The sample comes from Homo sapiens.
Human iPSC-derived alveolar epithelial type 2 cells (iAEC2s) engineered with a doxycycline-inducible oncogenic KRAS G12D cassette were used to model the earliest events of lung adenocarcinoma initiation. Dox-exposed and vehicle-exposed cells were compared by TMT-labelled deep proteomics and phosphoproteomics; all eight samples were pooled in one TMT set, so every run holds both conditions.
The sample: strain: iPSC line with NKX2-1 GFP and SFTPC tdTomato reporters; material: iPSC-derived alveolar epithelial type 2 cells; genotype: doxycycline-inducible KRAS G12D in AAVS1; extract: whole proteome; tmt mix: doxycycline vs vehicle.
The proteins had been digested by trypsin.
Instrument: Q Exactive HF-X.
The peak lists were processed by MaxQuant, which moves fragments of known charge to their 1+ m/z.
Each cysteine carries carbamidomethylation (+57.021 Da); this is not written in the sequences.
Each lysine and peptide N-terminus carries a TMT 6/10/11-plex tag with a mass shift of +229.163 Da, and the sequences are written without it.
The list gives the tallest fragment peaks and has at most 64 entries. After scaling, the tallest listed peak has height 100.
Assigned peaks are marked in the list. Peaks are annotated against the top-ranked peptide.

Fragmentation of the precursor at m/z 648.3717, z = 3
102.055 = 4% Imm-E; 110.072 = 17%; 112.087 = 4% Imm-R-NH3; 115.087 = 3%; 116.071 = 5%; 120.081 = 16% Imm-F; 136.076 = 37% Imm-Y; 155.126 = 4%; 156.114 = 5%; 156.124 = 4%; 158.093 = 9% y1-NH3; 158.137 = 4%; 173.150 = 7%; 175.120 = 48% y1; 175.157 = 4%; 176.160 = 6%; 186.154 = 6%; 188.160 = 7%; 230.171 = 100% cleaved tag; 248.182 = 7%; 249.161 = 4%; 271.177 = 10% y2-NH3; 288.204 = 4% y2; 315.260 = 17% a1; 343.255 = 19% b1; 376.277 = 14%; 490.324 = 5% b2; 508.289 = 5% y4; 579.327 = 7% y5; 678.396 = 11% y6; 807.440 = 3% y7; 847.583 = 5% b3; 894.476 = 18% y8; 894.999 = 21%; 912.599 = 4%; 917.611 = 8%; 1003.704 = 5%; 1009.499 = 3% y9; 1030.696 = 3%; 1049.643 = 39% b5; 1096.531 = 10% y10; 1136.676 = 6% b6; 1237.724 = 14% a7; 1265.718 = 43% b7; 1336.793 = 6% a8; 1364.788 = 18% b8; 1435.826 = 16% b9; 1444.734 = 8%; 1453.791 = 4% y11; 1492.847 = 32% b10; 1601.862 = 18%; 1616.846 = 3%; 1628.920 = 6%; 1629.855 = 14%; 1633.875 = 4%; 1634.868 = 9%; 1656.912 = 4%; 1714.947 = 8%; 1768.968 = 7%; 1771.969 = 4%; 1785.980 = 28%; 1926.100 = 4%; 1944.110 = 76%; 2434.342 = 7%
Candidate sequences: {"IFKSDSEVAGYIR": 0.99}
Chemical formula: C83[13C]8H145N19[15N]2O25
Calculated monoisotopic mass: 1942.0930 Da
From protein: Probable serine carboxypeptidase CPVL (CPVL, Q9H3G5)
Protein's organism: Homo sapiens
Order taken from the database: none